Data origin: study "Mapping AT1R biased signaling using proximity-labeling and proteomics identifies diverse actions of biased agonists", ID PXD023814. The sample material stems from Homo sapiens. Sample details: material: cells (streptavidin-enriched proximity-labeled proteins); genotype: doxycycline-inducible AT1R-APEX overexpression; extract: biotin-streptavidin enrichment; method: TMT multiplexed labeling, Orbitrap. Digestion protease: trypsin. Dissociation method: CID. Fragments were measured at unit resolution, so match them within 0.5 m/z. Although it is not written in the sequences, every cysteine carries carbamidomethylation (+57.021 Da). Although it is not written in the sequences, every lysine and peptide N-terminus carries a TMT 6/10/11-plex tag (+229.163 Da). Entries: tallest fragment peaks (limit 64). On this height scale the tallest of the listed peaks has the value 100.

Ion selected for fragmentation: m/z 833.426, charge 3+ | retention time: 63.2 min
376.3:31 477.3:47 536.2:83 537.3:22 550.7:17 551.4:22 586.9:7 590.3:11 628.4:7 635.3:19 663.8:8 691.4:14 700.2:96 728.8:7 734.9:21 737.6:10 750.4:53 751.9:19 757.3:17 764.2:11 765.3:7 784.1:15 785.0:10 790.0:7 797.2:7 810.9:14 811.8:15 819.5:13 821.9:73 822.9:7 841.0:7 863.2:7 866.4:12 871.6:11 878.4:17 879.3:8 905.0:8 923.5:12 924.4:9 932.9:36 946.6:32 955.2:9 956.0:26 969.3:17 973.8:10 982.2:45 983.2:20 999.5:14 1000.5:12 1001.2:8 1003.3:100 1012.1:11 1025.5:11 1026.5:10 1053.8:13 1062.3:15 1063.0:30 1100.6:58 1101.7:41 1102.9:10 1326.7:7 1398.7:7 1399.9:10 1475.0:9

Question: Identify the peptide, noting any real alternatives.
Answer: DGLLENQTPEFFQDVCK
Chance of being right: 0.99

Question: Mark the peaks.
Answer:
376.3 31 y1
477.3 47 n/a
536.2 83 y2
537.3 22 y2 iso1
550.7 17 b8²⁺
551.4 22 n/a
586.9 7 y7²⁺
590.3 11 b9-H2O²⁺
628.4 7 b4
635.3 19 y3
663.8 8 b10²⁺
691.4 14 n/a
700.2 96 y9²⁺
728.8 7 n/a
734.9 21 n/a
737.6 10 b11²⁺
750.4 53 y4 or y10²⁺
751.9 19 n/a
757.3 17 b5
764.2 11 n/a
765.3 7 n/a
784.1 15 n/a
785.0 10 n/a
790.0 7 n/a
797.2 7 n/a
810.9 14 b12²⁺
811.8 15 n/a
819.5 13 n/a
821.9 73 n/a
822.9 7 n/a
841.0 7 n/a
863.2 7 n/a
866.4 12 n/a
871.6 11 y12²⁺ or b6
878.4 17 y5
879.3 8 y5 iso1
905.0 8 n/a
923.5 12 b14-H2O²⁺
924.4 9 n/a
932.9 36 b14²⁺
946.6 32 n/a
955.2 9 n/a
956.0 26 n/a
969.3 17 n/a
973.8 10 n/a
982.2 45 b15²⁺
983.2 20 n/a
999.5 14 b7
1000.5 12 n/a
1001.2 8 n/a
1003.3 100 n/a
1012.1 11 n/a
1025.5 11 y6
1026.5 10 n/a
1053.8 13 n/a
1062.3 15 b16²⁺
1063.0 30 n/a
1100.6 58 b8
1101.7 41 b8 iso1
1102.9 10 n/a
1326.7 7 b10
1398.7 7 y9
1399.9 10 n/a
1475.0 9 n/a

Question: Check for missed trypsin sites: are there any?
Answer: No missed cleavages.

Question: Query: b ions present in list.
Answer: b4, b5, b7, b8, b10, b11, b12, b14, b15 and b16.